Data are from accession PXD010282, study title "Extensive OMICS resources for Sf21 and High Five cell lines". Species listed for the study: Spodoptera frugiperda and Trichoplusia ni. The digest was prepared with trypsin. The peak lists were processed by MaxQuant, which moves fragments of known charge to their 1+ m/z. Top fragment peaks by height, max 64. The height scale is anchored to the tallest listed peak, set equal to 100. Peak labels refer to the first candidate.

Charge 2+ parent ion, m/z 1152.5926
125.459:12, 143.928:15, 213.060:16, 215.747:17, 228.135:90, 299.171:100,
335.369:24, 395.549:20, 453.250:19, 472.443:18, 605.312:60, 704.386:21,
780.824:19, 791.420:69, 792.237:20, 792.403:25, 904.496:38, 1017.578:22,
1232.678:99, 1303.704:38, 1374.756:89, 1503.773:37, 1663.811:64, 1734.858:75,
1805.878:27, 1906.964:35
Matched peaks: y5 605.312; y6 +V 704.386; y7 +S 791.420; y8 +L 904.496; y9 +I 1017.578; y11 +SQ 1232.678; y12 +A 1303.704; y13 +A 1374.756; y14 +E 1503.773; y15 +C(+57.02) 1663.811; y16 +A 1734.858; y17 +A 1805.878; y18 +T 1906.964; b2 +IN 228.135; b3 +A 299.171
Peptide matches:
1) INAVTAAC(+57.02)EAASQILSVDETIK, high
Matched intensity: 81%
Protein: T-complex protein 1 subunit eta (LOC113507248, A0A7E5WZQ1)
Protein positions: 500-521
Organism: Trichoplusia ni
Observed mass: 2303.171 Da
Order taken from the database: I1-N2, S12-Q13, D18-K22